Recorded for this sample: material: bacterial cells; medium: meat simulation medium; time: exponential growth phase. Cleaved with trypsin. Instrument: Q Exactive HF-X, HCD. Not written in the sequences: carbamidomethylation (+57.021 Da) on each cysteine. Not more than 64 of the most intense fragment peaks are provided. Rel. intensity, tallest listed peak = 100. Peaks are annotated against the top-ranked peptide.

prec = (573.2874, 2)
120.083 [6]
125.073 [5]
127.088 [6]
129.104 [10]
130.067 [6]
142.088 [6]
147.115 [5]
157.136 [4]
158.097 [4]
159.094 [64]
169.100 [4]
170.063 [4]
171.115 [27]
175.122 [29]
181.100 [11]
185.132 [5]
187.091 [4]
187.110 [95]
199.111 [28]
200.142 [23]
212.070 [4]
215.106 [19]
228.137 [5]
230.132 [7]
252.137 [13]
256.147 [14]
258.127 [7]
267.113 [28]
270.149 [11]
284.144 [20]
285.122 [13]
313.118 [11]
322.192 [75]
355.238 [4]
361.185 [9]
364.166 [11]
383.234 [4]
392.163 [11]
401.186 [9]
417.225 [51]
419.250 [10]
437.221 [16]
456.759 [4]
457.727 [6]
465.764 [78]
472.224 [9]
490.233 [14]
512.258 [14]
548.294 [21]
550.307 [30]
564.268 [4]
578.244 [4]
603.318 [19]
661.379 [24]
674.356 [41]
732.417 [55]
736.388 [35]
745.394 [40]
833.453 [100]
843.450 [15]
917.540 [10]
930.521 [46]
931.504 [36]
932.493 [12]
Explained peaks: y1 at 175.122, y3 at 361.185, y4 at 490.233, y5 at 603.318, y6 at 674.356, y7 at 745.394, b2 at 215.106, b3 at 401.186, b4 at 472.224, y1-NH3 at 158.097, y8-NH3²⁺ at 457.727, a2 at 187.110, W immonium at 159.094
ID: DVWAALEADR, 0.90
Modifications: none; Elemental formula: C50H76N14O17; Calculated mass: 1144.5513 Da; Matched intensity: 27%; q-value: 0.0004; Measured neutral mass: 1144.560 Da
Probable second peptide in the scan: DVPTALEMIR (2+, m/z 572.81): y3 at 419.250, y4 at 548.294, y5 at 661.379, y6 at 732.417, y8 at 930.521